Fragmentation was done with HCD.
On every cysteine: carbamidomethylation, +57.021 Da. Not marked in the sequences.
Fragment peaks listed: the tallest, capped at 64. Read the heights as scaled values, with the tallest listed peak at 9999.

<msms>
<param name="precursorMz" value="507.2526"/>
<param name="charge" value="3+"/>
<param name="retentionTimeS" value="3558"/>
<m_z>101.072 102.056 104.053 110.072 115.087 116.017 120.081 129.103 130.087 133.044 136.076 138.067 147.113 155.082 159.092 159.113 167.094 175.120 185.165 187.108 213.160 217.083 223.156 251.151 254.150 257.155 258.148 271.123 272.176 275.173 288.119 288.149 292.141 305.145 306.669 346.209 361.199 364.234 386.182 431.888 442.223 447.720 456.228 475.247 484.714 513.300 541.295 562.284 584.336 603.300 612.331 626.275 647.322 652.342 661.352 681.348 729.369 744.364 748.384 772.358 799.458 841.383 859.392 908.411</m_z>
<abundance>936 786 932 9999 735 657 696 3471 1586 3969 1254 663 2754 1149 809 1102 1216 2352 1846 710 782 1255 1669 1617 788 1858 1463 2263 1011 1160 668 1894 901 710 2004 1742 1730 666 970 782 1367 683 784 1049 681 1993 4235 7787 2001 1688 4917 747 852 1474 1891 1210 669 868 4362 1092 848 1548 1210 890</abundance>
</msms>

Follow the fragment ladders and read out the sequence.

The neutral mass is 1518.736 Da for the 3+ precursor at m/z 507.2526.

From a start of water plus a proton (19.018), the y ions read from the C-terminal end:
y1 147.113: +128.095 = K
y2 275.173: +128.060 = Q
y3 346.209: +71.036 = A
y4 475.247: +129.038 = perhaps E
y5 562.284: +87.037 = S
y6 661.352: +99.068 = V
y7 748.384: +87.032 = S
y8 908.411: +160.027 = C(+57.02)
What is left from the last y ion to MH+: 611.33 = a stretch that the mass alone does not identify

The b ions, taken from the N-terminus, build up from a proton (1.007):
b2 288.149: +287.142 = possibly M + R, or T + W
b4 442.223: +154.074 = possibly G + P
b5 541.295: +99.072 = V
b6 612.331: +71.036 = A
b7 772.358: +160.027 = C(+57.02)
b8 859.392: +87.034 = S

So far the sequence reads [287.142][154.074]VACSVS[129.038]AQK, with masses in place of the unread parts.

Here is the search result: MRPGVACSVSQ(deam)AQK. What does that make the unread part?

MR weighs 287.142, for the gap of 287.142.
PG weighs 154.074, for the gap of 154.074.
Q(deam) weighs 129.043, for the gap of 129.038.
Calculated mass 1518.728 Da; observed 1518.736 Da.

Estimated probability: 99%
Annotation:
147.113 y1
275.173 y2
346.209 y3
475.247 y4
562.284 y5
661.352 y6
748.384 y7
908.411 y8
288.149 b2
442.223 b4
541.295 b5
612.331 b6
306.669 b6^2
772.358 b7
859.392 b8
129.103 y1-H2O
130.087 y1-NH3
258.148 y2-NH3
271.123 b2-NH3
841.383 b8-H2O
513.300 a5
584.336 a6
744.364 a7
155.082 int(PG)
159.113 int(SV-CO)
187.108 int(SV)
217.083 int(SQ(deam))
254.150 int(PGV)
288.119 int(SQ(deam)A)
101.072 Q immonium
104.053 M immonium
133.044 C(cam) immonium